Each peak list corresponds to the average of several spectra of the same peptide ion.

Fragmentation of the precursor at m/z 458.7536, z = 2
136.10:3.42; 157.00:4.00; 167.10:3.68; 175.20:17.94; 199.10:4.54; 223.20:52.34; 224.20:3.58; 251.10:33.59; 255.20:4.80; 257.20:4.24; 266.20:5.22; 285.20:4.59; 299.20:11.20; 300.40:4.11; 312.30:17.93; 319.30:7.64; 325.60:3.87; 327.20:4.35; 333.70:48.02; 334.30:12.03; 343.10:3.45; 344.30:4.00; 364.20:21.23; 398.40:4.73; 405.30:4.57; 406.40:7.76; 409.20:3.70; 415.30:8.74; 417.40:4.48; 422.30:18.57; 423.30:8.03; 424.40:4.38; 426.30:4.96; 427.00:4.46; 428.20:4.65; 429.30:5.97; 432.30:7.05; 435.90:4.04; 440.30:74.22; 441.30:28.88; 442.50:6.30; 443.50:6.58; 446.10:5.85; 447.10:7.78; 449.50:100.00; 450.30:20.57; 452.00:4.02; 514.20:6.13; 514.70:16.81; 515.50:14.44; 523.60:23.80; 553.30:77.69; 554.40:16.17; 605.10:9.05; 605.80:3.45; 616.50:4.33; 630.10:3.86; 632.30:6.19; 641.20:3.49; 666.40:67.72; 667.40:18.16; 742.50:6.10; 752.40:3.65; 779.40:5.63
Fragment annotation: 175.20 = y1; 312.30 = y2; 440.30 = y3; 553.30 = y4; 666.40 = y5; 333.70 = y5++; 415.30 = y6++; 251.10 = b2; 364.20 = b3; 742.50 = b6; 422.30 = y3-H2O; 223.20 = a2; 449.50 = p-H2O++; 136.10 = Imm-Y; 441.30 = y3 13C; 554.40 = y4 13C; 667.40 = y5 13C
Candidate: SYLLQHR 0.99
Theoretical neutral mass: 915.4926 Da; Matched intensity: 67%; Protein match: Probable 26S proteasome subunit rpt4 (rpt4, O74445); Location: 13-19; Order not fixed by the main ion series: none

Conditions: The sample analysed here came from Schizosaccharomyces pombe. Spectra were acquired by CID fragmentation. Fragment m/z values are accurate only to about 0.5.